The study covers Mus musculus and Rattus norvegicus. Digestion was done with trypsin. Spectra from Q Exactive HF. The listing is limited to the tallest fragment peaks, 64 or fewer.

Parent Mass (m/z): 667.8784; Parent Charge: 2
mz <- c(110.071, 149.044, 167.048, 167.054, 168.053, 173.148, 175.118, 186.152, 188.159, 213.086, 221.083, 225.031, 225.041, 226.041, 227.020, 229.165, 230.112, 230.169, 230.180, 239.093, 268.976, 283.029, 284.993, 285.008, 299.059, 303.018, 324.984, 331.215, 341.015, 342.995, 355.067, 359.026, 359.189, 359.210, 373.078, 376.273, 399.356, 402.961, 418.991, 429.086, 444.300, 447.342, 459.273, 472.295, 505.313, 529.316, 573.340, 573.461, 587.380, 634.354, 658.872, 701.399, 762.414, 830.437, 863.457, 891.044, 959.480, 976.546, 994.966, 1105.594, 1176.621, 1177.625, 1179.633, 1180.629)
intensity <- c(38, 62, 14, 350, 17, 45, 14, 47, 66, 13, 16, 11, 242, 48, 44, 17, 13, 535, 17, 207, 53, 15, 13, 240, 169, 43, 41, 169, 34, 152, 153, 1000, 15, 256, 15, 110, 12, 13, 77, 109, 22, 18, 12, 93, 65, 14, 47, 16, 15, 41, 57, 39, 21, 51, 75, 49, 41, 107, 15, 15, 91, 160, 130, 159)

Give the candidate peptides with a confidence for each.
(+229.16)-ELTQEEK(+229.16) 0.99

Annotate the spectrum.
* 230.169 = cleaved tag
* 331.215 = a1
* 359.210 = b1
* 376.273 = y1
* 444.300 = a2
* 472.295 = b2
* 505.313 = y2
* 573.340 = b3
* 634.354 = y3
* 658.872 = parent-H2O²⁺
* 701.399 = b4
* 762.414 = y4
* 830.437 = b5
* 863.457 = y5
* 959.480 = b6
* 976.546 = y6

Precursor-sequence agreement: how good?
Error -5.4 ppm vs. calculated m/z 667.8820.

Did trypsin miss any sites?
No site was missed.

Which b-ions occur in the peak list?
b1, b2, b3, b4, b5 and b6.

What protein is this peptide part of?
Ankyrin repeat and MYND domain-containing protein 2 (Ankmy2, Q3TPE9, Mus musculus), residues 8 to 14 (not unique: other genes encoding it, 3).